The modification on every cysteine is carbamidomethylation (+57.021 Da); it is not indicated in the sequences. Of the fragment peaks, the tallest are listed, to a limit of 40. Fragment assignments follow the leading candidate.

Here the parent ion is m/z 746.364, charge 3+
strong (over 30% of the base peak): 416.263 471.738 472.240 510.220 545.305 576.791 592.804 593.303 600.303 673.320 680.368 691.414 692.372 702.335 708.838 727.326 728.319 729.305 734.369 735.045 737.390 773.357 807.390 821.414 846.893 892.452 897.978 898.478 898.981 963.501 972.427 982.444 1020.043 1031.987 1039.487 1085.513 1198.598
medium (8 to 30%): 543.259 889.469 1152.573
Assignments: [(416.26, "y3"), (545.31, "y4"), (576.79, "y9(2+)"), (692.37, "y5"), (727.33, "b7"), (821.41, "y6"), (892.45, "y7"), (972.43, "b10"), (1039.49, "y8"), (1085.51, "b11"), (1152.57, "y9"), (1198.60, "b12")]
Shortlist:
* NPDTDAISSAIIM[+15.9949]AEFEQLR - 90%
Modified residues: oxidation on M13
Formula: C95H153N25O35S
Explained intensity: 32%
Cleavages seen: 9 of 19
Protein's organism: Staphylococcus aureus
Neutral mass: 2236.070 Da

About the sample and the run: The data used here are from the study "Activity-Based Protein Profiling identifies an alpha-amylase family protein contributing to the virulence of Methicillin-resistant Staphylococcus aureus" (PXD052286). The sample derives from Staphylococcus aureus. The enzyme used for digestion was trypsin. Fragmentation was carried out by CID, with LTQ Orbitrap as the instrument.